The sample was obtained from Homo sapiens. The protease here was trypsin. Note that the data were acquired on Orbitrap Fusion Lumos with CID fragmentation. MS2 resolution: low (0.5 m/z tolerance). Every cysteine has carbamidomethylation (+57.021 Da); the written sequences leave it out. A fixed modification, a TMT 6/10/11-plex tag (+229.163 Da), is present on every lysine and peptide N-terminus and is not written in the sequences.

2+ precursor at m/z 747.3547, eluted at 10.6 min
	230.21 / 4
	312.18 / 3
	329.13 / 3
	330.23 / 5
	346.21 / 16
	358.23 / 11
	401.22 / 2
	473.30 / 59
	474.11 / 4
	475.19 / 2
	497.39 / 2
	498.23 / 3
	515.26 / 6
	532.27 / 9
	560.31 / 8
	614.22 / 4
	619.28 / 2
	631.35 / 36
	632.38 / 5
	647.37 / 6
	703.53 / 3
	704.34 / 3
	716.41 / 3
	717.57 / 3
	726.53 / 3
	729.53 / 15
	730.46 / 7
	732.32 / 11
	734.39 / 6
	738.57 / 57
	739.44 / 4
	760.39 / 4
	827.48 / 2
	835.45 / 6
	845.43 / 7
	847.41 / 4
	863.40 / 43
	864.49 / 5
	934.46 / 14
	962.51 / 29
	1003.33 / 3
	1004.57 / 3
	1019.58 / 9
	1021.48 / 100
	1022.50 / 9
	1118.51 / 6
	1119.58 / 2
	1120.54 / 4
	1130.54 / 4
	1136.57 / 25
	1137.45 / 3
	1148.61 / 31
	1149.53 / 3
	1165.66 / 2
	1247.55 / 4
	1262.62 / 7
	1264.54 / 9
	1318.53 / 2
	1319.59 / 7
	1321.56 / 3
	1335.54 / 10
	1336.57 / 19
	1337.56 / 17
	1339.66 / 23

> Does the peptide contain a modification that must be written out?
No, none.

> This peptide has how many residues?
12 amino acid residues.

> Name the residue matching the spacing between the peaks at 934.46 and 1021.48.
They sit 87.02 apart, and that matches serine (S) (residue mass 87.03).

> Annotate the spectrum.
y(3)+ +NGR = 346.21, y(5)+ +GE = 532.27, y(6)+ +V = 631.35, y(7)+ +E = 760.39, y(8)+ +S = 847.41, y(9)+ +S = 934.46, y(10)+ +S = 1021.48, y(11)+ +D = 1136.57, b(1)+ +Q = 358.23, b(2)+ +D = 473.30, b(3)+ +S = 560.31, b(4)+ +S = 647.37, b(5)+ +S = 734.39, b(6)+ +E = 863.40, b(7)+ +V = 962.51, b(8)+ +G = 1019.58, b(9)+ +E = 1148.61, b(10)+ +N = 1262.62, b(11)+ +G = 1319.59, y(3)-NH3+ = 329.13, y(5)-NH3+ = 515.26, y(11)-H2O+ = 1118.51, b(5)-H2O+ = 716.41, b(6)-H2O+ = 845.43, b(9)-H2O+ = 1130.54, a(1)+ = 330.23, a(4)+ = 619.28, a(6)+ = 835.45, a(9)+ = 1120.54, precursor-H2O++ = 738.57, b(2)+ iso1 = 474.11, y(6)+ iso1 = 632.38, b(6)+ iso1 = 864.49, y(10)+ iso1 = 1022.50, y(11)+ iso1 = 1137.45, b(9)+ iso1 = 1149.53

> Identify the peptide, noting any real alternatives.
QDSSSEVGENGR (prob. 99%)

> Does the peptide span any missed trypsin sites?
The peptide contains none.

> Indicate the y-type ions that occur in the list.
y3, y5, y6, y7, y8, y9, y10 and y11.

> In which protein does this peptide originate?
Ubiquitin carboxyl-terminal hydrolase 24 (USP24, Q9UPU5), residues 1923 to 1934.

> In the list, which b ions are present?
b1, b2, b3, b4, b5, b6, b7, b8, b9, b10 and b11.